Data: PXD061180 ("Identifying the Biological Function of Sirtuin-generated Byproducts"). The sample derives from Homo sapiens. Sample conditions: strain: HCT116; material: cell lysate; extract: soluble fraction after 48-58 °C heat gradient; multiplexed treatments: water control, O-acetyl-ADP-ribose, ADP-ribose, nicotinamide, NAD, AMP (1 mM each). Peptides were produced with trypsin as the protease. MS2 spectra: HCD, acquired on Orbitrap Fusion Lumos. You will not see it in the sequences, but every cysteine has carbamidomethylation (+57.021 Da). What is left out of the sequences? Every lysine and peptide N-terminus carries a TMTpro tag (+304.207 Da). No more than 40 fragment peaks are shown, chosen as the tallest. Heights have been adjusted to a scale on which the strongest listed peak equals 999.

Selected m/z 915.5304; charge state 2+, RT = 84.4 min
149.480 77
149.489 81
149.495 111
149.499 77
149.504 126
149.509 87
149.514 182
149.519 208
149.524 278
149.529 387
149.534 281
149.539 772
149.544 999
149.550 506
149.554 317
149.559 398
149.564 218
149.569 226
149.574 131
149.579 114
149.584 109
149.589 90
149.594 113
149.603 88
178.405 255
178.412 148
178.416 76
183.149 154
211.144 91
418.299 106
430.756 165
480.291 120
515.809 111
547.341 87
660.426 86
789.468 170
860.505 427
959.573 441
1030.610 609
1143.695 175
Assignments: 418.299 b1; 547.341 b2; 660.426 b3; 789.468 b4; 860.505 b5; 959.573 b6; 1030.610 b7; 1143.695 b8
Plausible peptides:
1. IEIEAVAIQGPLTTA (prob. 99%)
Elemental formula: C76[13C]7H141N17[15N]2O26 | Theoretical neutral mass: 1829.0471 Da | Error: -0.4 ppm | Matched intensity: 23% | Backbone bonds with an ion: 8 of 14 | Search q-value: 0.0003 | Organism: Homo sapiens | Cleavage: one end was not made by the enzyme